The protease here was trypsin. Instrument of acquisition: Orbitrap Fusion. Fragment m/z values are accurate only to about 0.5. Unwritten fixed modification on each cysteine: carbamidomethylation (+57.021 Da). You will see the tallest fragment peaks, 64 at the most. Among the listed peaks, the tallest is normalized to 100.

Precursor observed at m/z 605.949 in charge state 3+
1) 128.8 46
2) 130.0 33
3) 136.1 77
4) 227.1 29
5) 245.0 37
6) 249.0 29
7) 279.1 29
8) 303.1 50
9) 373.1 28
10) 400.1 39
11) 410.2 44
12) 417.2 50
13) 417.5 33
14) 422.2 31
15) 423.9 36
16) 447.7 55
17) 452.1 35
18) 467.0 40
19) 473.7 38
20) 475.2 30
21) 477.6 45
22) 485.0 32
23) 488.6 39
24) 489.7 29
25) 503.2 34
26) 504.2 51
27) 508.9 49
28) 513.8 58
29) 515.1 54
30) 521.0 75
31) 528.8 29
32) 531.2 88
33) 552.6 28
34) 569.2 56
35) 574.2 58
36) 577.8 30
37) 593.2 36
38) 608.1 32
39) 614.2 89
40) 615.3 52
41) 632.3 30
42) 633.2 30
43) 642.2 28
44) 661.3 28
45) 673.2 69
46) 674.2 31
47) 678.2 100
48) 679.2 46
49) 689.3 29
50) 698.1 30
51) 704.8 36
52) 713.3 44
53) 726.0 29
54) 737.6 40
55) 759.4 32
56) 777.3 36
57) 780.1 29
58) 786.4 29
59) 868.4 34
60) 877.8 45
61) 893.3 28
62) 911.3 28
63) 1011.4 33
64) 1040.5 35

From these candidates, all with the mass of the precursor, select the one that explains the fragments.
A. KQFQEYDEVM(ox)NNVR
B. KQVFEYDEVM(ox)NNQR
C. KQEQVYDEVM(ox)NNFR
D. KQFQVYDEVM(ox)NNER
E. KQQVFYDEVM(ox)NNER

(B)
Matched b and y ion counts: 5 for A, 10 for B, 5 for C, 5 for D and 5 for E.

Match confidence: confident
Peaks accounted for: 678.2: y5+, 531.2: y4+, 136.1: imm(Y), 417.2: y3+, 303.1: y2+, 679.2: y5+ 13C, 777.3: y6+, 593.2: y9++, 503.2: b4+, 632.3: b5+, 780.1: y12++, 661.3: y5-NH3+